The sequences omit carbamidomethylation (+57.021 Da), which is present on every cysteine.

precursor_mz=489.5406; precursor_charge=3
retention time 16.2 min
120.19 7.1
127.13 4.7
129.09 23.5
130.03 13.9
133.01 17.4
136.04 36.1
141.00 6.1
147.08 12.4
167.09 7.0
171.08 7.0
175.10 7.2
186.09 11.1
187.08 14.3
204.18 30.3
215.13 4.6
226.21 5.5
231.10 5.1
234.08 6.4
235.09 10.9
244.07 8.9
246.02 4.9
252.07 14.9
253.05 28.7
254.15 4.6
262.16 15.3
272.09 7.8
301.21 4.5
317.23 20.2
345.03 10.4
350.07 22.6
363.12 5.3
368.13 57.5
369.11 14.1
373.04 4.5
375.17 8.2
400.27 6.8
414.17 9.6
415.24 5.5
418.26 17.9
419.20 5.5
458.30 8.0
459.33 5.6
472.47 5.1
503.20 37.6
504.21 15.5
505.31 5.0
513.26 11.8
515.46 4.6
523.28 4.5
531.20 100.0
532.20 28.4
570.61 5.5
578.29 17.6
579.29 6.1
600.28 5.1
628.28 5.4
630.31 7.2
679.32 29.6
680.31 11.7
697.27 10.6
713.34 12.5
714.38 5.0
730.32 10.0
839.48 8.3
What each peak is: 531.20 b4 | 368.13 b3 | 503.20 a4 | 136.04 immonium Y | 204.18 y2 | 679.32 y6 | 253.05 b2 | 532.20 b4 M+1 | 129.09 y1-H2O | 350.07 b3-H2O | 317.23 y3 | 418.26 y4 | 578.29 y5 | 187.08 y2-NH3 | 369.11 b3 M+1 | 147.08 y1 | 513.26 b4-H2O | 680.31 y6 M+1 | 186.09 y2-H2O | 235.09 b2-H2O | 839.48 y7 | 400.27 y4-H2O | 579.29 y5 M+1 | 419.20 y4 M+1 | 628.28 b5 | 600.28 a5 | 127.13 b2^2
Leading candidate: HDDYPCTCTLGK, 99%
Molecular formula: C60H91N17O22S2
Calculated monoisotopic mass: 1465.5966 Da
Cleavages seen: 10 of 11
Precursor neutral mass: 1465.600 Da
Stretches of unproven order: H1-D2

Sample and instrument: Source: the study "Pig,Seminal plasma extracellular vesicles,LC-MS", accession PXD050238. This sample is of Sus scrofa domesticus origin. Conditions of this sample: strain: Yorkshire; material: seminal plasma extracellular vesicles; extract: ultracentrifugation-isolated vesicles, urea lysis, FASP trypsin digest. Protease for the digest: trypsin. Fragmentation: HCD; instrument: Orbitrap Fusion. Expect fragment mass errors of up to 0.5 m/z.